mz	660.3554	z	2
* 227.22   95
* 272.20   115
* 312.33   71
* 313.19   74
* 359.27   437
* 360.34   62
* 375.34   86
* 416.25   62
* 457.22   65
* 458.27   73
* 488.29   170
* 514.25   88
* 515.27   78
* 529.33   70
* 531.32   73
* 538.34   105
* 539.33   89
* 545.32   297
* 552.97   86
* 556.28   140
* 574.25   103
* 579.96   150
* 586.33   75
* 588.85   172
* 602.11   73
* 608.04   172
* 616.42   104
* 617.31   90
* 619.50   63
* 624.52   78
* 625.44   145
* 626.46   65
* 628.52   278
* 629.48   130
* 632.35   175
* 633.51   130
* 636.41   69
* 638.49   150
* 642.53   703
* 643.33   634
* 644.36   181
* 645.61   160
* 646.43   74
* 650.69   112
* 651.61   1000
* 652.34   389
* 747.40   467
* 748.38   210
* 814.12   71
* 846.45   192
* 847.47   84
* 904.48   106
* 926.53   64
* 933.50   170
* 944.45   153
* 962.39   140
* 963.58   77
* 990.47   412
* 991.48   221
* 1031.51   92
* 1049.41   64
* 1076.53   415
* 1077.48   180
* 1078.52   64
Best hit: SRPTSYIVSPGR, confident, 98%
Molecular formula: C57H94N18O18
Precursor mass error: -2.3 ppm
Intensity explained: 23%
Backbone bonds with an ion: 4 of 11
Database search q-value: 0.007
Observed mass: 1318.696 Da
Ions assigned: y4 at 416.25; y6 at 628.52; y10 at 1076.53; b5 at 529.33; b8 at 904.48; y9-NH3 at 962.39; b2-NH3 at 227.22; a3 at 313.19; prec-H2O^2+ at 651.61; y6 isotope at 629.48; y10 isotope at 1077.48

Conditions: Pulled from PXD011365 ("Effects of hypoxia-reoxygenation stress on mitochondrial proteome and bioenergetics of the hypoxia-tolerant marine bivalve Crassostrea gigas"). Source organism: Magallana gigas. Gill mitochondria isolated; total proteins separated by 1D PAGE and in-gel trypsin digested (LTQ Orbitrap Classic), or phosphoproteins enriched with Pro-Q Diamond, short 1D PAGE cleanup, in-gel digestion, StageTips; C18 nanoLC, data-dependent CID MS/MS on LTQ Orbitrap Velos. The sample: material: gill mitochondria; extract: phosphoprotein-enriched mitochondrial proteins. The digestion used trypsin. Low-resolution MS/MS; allow 0.5 m/z on fragment masses.